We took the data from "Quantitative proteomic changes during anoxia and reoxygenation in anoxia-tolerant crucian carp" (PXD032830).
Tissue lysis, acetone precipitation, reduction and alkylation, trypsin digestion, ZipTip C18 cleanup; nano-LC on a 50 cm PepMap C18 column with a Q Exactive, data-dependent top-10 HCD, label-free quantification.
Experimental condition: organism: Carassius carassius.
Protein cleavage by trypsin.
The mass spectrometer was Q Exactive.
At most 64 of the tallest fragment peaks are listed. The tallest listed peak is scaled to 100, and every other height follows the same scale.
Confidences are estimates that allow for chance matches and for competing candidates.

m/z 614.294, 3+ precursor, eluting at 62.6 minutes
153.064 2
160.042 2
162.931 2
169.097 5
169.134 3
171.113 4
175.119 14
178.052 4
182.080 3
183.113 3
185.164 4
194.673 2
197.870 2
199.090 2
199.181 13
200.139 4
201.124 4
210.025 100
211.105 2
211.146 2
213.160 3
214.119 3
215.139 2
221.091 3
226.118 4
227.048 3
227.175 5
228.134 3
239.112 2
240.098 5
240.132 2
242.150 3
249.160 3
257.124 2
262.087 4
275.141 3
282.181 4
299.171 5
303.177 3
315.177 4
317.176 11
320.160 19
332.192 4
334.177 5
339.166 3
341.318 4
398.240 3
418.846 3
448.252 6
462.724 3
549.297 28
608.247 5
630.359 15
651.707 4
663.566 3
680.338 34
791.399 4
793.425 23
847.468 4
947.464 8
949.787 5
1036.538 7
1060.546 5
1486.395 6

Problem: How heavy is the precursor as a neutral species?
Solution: The expression (m/z − 1.00728) × 3 evaluates to 1839.860 Da.

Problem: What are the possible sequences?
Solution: TC(+57.02)QQTWDKLMTATTR
ID confidence: confident

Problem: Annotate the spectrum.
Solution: 175.119 y1, 262.087 b2, 448.252 y4, 549.297 y5, 680.338 y6, 793.425 y7, 1036.538 y9

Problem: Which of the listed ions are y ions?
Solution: y1, y4, y5, y6, y7 and y9.